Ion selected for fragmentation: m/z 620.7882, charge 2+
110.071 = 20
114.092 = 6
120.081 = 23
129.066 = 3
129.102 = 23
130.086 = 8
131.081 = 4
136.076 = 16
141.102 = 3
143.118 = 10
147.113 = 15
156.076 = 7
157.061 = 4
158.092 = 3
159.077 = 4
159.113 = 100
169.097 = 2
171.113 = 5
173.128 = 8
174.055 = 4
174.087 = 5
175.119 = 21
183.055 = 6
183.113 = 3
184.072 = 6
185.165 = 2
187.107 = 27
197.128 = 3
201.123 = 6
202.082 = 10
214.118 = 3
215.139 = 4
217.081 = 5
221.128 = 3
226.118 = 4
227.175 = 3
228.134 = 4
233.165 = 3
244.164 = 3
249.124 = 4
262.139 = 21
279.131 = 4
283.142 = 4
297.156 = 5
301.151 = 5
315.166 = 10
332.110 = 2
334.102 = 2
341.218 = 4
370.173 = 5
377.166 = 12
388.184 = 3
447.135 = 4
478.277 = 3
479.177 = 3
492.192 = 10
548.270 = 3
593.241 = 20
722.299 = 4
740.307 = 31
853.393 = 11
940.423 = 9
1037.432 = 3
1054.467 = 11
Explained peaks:
m/z 147.113: y1
m/z 262.139: y2
m/z 377.166: y3
m/z 492.192: y4
m/z 593.241: y5
m/z 740.307: y6
m/z 853.393: y7
m/z 940.423: y8
m/z 1054.467: y9
m/z 187.107: b2
m/z 301.151: b3
m/z 388.184: b4
m/z 129.102: y1-H2O
m/z 130.086: y1-NH3
m/z 722.299: y6-H2O
m/z 1037.432: y9-NH3
m/z 169.097: b2-H2O
m/z 283.142: b3-H2O
m/z 370.173: b4-H2O
m/z 159.113: a2
m/z 173.128: internal SL-CO
m/z 174.087: internal NS-CO
m/z 183.113: internal SL-H2O
m/z 184.072: internal NS-H2O
m/z 201.123: internal SL
m/z 202.082: internal NS
m/z 214.118: internal VN
m/z 217.081: internal TD
m/z 221.128: internal FT-CO
m/z 249.124: internal FT
m/z 297.156: internal NSL-H2O
m/z 315.166: internal NSL
m/z 332.110: internal TDD
m/z 447.135: internal TDDD
m/z 479.177: internal FTDD
m/z 120.081: imm F
Suggested sequence: SVNSLFTDDDK 0.99
Calculated mass: 1239.5619 Da
Precursor error: -0.1 ppm
Intensity explained: 73%
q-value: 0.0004
Neutral mass: 1239.562 Da
Termini: one end was not made by the enzyme
Order not shown by the fragments: S1-V2

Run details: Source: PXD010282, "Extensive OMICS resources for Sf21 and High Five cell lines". The study's record names Spodoptera frugiperda and Trichoplusia ni. Conditions of this sample: strain: Sf21; material: cells; extract: tryptic peptides, high pH reversed-phase prefractionated; method: MaxQuant Andromeda peak list, HCD FTMS. Protease used: trypsin. Peaks come from MaxQuant's processed lists, in which most multiply charged fragments are given as 1+.